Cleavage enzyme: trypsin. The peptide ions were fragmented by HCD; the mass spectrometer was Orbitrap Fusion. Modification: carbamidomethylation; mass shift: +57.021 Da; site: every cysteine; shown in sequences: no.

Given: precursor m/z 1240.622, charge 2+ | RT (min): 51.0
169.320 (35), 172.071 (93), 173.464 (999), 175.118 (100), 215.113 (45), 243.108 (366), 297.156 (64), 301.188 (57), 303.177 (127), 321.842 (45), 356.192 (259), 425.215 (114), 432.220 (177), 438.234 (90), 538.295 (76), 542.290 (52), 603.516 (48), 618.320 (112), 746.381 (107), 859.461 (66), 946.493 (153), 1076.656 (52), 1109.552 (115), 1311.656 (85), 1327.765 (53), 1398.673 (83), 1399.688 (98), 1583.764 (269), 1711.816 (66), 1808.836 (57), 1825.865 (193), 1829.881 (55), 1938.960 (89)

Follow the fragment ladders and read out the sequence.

The neutral mass is 2479.229 Da for the 2+ precursor at m/z 1240.622.

y series, read from the C-terminus, starting from water plus a proton (19.018):
y1 175.118: +156.100 = R
y2 303.177: +128.059 = Q
y3 432.220: +129.043 = E
y5 618.320: +186.100 = a gap (could be S + V, in either order)
y6 746.381: +128.061 = Q
y7 859.461: +113.080 = L/I
y8 946.493: +87.032 = S
y9 1109.552: +163.059 = Y
y11 1311.656: +202.104 = a gap consistent with T + T
y12 1398.673: +87.017 = S
y14 1583.764: +185.091 = a gap (could be A + N, or G + Q, in either order)
y15 1711.816: +128.052 = Q
y16 1825.865: +114.049 = N
y17 1938.960: +113.095 = L/I
From the last y ion up to MH+: 541.28 = a gap, not read here

b ions read from the N-terminal end; the starting point is a proton (1.007):
b2 172.071: +171.064 = a gap (could be G + N, in either order)
b3 243.108: +71.037 = A
b4 356.192: +113.084 = L/I
b(n) 542.290: +186.098 = a gap (could be W, or S + V, in either order)

From these steps alone: [171.064]AL[186.098]LNQ[185.091]S[202.104]YSLQ[186.100]EQR. I and L are not distinguished.

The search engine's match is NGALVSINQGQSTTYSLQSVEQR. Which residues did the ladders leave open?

- NG: calculated 171.064, observed 171.064
- VS: calculated 186.100, observed 186.098
- GQ: calculated 185.080, observed 185.091
- TT: calculated 202.095, observed 202.104
- SV: calculated 186.100, observed 186.100
Peptide mass: 2479.230 Da (calculated).

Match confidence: confident
Peak annotations:
175.118,y(1)
303.177,y(2)
432.220,y(3)
618.320,y(5)
746.381,y(6)
859.461,y(7)
946.493,y(8)
1109.552,y(9)
1311.656,y(11)
1398.673,y(12)
1583.764,y(14)
1711.816,y(15)
1825.865,y(16)
1938.960,y(17)
172.071,b(2)
243.108,b(3)
356.192,b(4)
542.290,b(6)
1808.836,y(16)-NH3
438.234,b(5)-NH3
215.113,a(3)
1399.688,y(12) M+1